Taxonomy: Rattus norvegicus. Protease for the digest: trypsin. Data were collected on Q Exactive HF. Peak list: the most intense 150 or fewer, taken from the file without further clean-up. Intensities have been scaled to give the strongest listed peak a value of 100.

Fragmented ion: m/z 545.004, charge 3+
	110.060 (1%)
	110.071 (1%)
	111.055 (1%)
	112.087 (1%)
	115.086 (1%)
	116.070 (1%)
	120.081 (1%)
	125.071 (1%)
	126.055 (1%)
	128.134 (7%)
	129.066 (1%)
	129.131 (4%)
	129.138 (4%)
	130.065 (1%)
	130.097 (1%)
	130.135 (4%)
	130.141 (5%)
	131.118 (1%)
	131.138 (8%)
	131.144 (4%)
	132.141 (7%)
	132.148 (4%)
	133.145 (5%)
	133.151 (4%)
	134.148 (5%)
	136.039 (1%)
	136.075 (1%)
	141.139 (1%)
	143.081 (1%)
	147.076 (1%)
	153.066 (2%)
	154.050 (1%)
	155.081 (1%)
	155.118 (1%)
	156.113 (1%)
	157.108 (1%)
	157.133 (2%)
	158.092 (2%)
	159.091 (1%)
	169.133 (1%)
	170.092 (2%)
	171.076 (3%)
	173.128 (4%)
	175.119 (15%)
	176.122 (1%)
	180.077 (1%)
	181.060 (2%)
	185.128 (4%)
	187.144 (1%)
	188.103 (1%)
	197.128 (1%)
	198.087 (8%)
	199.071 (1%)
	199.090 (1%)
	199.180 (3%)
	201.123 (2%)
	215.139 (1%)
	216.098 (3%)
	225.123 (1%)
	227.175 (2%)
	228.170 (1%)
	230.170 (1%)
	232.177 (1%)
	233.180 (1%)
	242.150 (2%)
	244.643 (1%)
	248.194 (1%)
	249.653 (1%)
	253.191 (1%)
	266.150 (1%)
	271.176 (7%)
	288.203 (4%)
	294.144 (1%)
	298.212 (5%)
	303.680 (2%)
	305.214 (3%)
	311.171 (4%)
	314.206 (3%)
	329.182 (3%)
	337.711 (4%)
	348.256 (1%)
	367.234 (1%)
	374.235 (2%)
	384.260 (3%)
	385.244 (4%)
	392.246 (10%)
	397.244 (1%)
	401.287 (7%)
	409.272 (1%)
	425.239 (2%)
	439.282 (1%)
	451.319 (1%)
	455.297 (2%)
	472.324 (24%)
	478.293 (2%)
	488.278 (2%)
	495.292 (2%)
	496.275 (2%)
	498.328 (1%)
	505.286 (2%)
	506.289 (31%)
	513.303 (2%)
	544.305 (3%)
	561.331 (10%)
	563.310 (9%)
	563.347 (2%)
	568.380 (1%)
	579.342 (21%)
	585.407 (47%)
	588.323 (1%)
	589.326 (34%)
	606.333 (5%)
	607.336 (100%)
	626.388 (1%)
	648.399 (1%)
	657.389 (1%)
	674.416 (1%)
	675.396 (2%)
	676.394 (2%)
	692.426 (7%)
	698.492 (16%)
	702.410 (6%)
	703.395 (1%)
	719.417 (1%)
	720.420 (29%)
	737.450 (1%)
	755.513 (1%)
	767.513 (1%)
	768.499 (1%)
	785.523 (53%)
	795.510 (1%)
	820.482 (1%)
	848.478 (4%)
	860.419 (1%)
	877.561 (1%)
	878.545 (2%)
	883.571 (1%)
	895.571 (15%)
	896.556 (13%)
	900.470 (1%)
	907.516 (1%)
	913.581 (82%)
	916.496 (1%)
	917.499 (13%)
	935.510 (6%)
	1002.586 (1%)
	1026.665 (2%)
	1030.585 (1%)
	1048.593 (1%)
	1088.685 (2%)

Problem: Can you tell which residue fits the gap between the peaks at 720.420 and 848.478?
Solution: The gap comes to 128.058. The residue that fits is glutamine (Q), residue mass 128.059.

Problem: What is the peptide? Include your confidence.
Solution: {"[TMTpro]-SNTIQSIIAIIR": "99%"}

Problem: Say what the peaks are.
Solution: immonium R-NH3 at 112.09; reporter at 128.13; reporter at 129.13; reporter at 129.14; reporter at 130.14; reporter at 130.14; reporter at 131.14; reporter at 131.14; reporter at 132.14; reporter at 132.15; reporter at 133.15; reporter at 133.15; reporter at 134.15; y1-H2O at 157.11; internal-IA-CO at 157.13; y1-NH3 at 158.09; internal-SI-CO at 173.13; y1 at 175.12; y1 13C at 176.12; internal-IA at 185.13; internal-TI-CO at 187.14; internal-NT-CO at 188.10; internal-TI-H2O at 197.13; internal-NT-H2O at 198.09; internal-NT-H2O 13C at 199.09; internal-II-CO at 199.18; internal-SI at 201.12; internal-TI at 215.14; internal-NT at 216.10; internal-II at 227.18; internal-IQ at 242.15; y2-NH3 at 271.18; y2 at 288.20; internal-IIA at 298.21; cleaved tag at 305.21; internal-NTI-H2O at 311.17; internal-SII at 314.21; internal-NTI at 329.18; y3-NH3 at 384.26; internal-SIIA at 385.24; b1 at 392.25; y3 at 401.29; y4-NH3 at 455.30; y4 at 472.32; a2 at 478.29; b2-H2O at 488.28; b2 at 506.29; y5-NH3 at 568.38; a3 at 579.34; y5 at 585.41; b3-H2O at 589.33; b3 at 607.34; a4 at 692.43; y6 at 698.49; b4-H2O at 702.41; b4-NH3 at 703.40; b4 at 720.42; y7-H2O at 767.51; y7-NH3 at 768.50; y7 at 785.52; a5 at 820.48; b5 at 848.48; y8-H2O at 895.57; y8-NH3 at 896.56; a6 at 907.52; y8 at 913.58; b6-H2O at 917.50; b6 at 935.51; y9 at 1026.67; b7-H2O at 1030.59; b7 at 1048.59

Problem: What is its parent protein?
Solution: Guanine nucleotide-binding protein G(i) subunit alpha-3 (Gnai3, P08753), residues 75 to 86 (not unique: other genes encoding it, 1).

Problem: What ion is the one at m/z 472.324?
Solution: The ion y4 accounts for m/z 472.324: the last 4 residues (AIIR), charge 1+.

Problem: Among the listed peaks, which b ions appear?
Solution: b1, b2, b3, b4, b5, b6 and b7.

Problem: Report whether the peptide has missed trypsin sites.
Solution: No site was missed.